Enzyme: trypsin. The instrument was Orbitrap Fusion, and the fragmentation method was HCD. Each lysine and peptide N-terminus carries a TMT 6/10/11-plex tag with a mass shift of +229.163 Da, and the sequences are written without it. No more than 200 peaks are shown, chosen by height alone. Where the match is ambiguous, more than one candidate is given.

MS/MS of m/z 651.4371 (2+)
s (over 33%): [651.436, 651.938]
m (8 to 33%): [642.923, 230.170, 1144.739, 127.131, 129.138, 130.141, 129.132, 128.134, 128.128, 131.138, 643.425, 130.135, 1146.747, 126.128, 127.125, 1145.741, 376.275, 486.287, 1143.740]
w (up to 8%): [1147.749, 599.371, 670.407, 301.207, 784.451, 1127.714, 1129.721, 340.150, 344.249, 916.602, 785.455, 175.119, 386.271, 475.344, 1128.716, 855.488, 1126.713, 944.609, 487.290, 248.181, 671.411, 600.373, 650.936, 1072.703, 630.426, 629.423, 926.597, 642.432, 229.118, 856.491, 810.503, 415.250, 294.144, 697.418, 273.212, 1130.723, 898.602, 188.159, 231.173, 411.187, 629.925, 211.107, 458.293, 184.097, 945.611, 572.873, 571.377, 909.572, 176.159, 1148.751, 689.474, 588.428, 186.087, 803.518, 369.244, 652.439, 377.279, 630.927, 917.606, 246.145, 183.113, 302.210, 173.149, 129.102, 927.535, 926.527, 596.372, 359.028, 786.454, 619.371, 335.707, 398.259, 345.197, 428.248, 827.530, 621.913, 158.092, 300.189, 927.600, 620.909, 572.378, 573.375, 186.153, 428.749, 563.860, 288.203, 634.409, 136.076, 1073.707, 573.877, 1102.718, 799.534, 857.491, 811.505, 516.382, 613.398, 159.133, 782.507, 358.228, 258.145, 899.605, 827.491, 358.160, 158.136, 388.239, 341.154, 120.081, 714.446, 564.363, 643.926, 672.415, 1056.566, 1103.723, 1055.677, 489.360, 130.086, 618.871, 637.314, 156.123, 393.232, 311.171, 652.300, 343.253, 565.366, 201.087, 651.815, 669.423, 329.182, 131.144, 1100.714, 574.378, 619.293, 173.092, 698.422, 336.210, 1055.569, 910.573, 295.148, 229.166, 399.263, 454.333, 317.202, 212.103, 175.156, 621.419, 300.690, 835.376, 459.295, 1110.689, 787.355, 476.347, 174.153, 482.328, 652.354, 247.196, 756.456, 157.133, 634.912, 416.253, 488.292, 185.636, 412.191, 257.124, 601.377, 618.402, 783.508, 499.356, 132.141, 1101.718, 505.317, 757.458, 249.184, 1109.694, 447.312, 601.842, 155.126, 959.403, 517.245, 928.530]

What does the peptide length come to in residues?
Peptide length = 7 residues.

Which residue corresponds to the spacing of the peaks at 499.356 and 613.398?
A gap of 114.042 fits asparagine (N), residue mass 114.043.

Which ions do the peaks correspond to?
376.275 = y1 +K, 475.344 = y2 +V, 588.428 = y3 +I, 689.474 = y4 +T, 803.518 = y5 +N, 916.602 = y6 +L, 386.271 = b1 +R, 499.356 = b2 +L, 613.398 = b3 +N, 714.446 = b4 +T, 827.530 = b5 +I, 926.597 = b6 +V, 482.328 = b2-17, 596.372 = b3-17, 697.418 = b4-17, 810.503 = b5-17, 909.572 = b6-17, 799.534 = a5, 898.602 = a6, 642.432 = parent-18^2+, 642.923 = parent-17^2+, 651.436 = parent^2+, 311.171 = LNT-18 internal, 329.182 = LNT internal, 428.248 = NTIV internal, 230.170 = whole tag, 126.128 = tag reporter, 127.125 = tag reporter, 127.131 = tag reporter, 128.128 = tag reporter, 128.134 = tag reporter, 129.132 = tag reporter, 129.138 = tag reporter, 130.135 = tag reporter, 130.141 = tag reporter, 131.138 = tag reporter, 131.144 = tag reporter, 132.141 = tag reporter 13C, 231.173 = whole tag 13C, 377.279 = y1 13C, 476.347 = y2 13C, 643.425 = parent-17^2+ 13C, 643.926 = parent-17^2+ 13C2, 651.938 = parent^2+ 13C, 652.439 = parent^2+ 13C2, 698.422 = b4-17 13C, 811.505 = b5-17 13C, 899.605 = a6 13C, 910.573 = b6-17 13C, 917.606 = y6 13C, 927.600 = b6 13C

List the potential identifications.
* RLNTIVK: 0.99
Probably co-isolated: DGDFGNMYR, charge 2, m/z 652.30; its peaks: 175.119 = y1, 517.245 = b3, 787.355 = y6, 835.376 = b6, 959.403 = y8